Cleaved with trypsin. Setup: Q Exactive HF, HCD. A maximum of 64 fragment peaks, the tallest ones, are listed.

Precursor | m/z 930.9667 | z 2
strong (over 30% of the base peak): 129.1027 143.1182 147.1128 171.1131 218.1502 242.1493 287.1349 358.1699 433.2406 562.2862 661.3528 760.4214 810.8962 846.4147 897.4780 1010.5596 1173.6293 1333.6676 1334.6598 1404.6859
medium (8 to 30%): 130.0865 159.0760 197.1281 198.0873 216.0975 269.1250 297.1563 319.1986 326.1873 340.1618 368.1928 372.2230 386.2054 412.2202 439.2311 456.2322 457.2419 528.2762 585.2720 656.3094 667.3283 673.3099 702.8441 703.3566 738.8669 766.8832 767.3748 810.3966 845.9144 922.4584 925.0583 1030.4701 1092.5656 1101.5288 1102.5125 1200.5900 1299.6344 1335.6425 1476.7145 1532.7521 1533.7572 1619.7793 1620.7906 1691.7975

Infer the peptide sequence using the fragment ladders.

Precursor m/z 930.9667, charge 2+, neutral mass 1859.919 Da.

y series, C-terminal end first, starting from the mass of water plus a proton (19.018):
y1 147.1128: +128.0950 = K
y2 218.1502: +71.0374 = A
y3 319.1986: +101.0484 = T
y4 433.2406: +114.0420 = N
y5 562.2862: +129.0456 = E
y6 661.3528: +99.0666 = V
y7 760.4214: +99.0686 = V
y8 897.4780: +137.0566 = H
y9 1010.5596: +113.0816 = L/I
y10 1173.6293: +163.0697 = Y
y11 1333.6676: +160.0383 = C(+57.02)
y12 1404.6859: +71.0183 = A
y(n) 1532.7521: +128.0662 = maybe Q, or A + G; order not shown
y(n) 1619.7793: +87.0272 = S
Taking the last y ion from MH+ leaves 241.15 = maybe L/I + Q; order not shown

The b ions, taken from the N-terminus, build up from a proton (1.007):
b2 171.1131: +170.1058 = maybe A + V, or G + L/I; order not shown
b3 242.1493: +71.0362 = A
b5 386.2054: +144.0561 = maybe G + S; order not shown
b6 457.2419: +71.0365 = A
b7 528.2762: +71.0343 = A
b(n) 1101.5288: +573.2526 = an unassigned stretch
b(n) 1200.5900: +99.0612 = V

Given the precursor mass, the b ion at 386.2054 and the y ion at 1532.7521 break bonds that are 57.02 apart: G

Combined: (170.1058 Da)ASGAAC(cam)YLHVVENTAK. These steps give only the mass of each gap. Any L could be I.

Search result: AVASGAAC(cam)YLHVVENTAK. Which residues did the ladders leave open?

AV accounts for the 170.1058 gap (calc. 170.106).
The whole peptide comes to 1859.920 Da, against 1859.919 measured.

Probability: 99%
Assignments:
129.1027 y1-H2O
130.0865 y1-NH3
143.1182 a2
147.1128 y1
159.0760 int(AS)
171.1131 b2
198.0873 int(NT-H2O)
216.0975 int(NT)
218.1502 y2
242.1493 b3
269.1250 int(NTA-H2O)
287.1349 int(NTA)
319.1986 y3
368.1928 b5-H2O
386.2054 b5
433.2406 y4
439.2311 b6-H2O
457.2419 b6
528.2762 b7
562.2862 y5
661.3528 y6
667.3283 y11^2+
702.8441 y12^2+
760.4214 y7
766.8832 y14^2+
810.3966 y15^2+
810.8962 y15^2+ isotope
845.9144 y16^2+
846.4147 y16^2+ isotope
897.4780 y8
922.4584 precursor-NH3^2+
1010.5596 y9
1101.5288 b11
1173.6293 y10
1200.5900 b12
1299.6344 b13
1333.6676 y11
1334.6598 y11 isotope
1404.6859 y12
1532.7521 y14
1533.7572 y14 isotope
1619.7793 y15
1620.7906 y15 isotope